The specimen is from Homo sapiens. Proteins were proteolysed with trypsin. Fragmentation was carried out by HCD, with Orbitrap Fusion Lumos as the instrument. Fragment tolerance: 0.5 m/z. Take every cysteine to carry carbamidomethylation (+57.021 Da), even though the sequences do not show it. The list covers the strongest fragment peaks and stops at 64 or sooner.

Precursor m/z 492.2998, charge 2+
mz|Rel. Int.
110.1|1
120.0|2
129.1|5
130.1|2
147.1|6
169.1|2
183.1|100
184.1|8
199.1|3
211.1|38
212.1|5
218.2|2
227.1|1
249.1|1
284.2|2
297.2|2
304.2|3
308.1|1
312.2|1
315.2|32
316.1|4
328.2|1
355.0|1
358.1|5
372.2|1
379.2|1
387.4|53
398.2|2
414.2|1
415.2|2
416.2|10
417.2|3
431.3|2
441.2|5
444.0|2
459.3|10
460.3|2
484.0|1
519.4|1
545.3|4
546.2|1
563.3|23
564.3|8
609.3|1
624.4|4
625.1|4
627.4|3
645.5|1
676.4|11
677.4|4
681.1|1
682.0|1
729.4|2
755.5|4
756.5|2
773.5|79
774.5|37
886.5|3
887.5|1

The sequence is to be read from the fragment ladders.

Precursor (2+) at m/z 492.2998: neutral mass 982.585 Da.

y series read C-terminus first; origin at water plus a proton (19.018):
y1 147.1: +128.1 = K/Q
y3 315.2: +168.1 = a gap that may be A + P (this step gives no order)
y4 416.2: +101.0 = T
y5 563.3: +147.1 = F
y6 676.4: +113.1 = L/I
y7 773.5: +97.1 = P
y8 886.5: +113.0 = L/I
Intact peptide (MH+) less the final y ion: 97.1 = P

Combined: PLPLFT<168.1>(K/Q). These steps give only the mass of each gap. L stands for leucine or isoleucine, which have the same mass.

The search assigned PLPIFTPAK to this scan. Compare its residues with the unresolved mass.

168.1: PA, 168.090 by calculation
The peptide's calculated mass is 982.585 Da.

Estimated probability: 99%
Ion assignments:
147.1: y1
315.2: y3
416.2: y4
563.3: y5
676.4: y6
773.5: y7
387.4: y7++
886.5: y8
211.1: b2
129.1: y1-H2O
297.2: y3-H2O
545.3: y5-H2O
755.5: y7-H2O
183.1: a2
417.2: y4 13C
564.3: y5 13C
677.4: y6 13C
774.5: y7 13C
887.5: y8 13C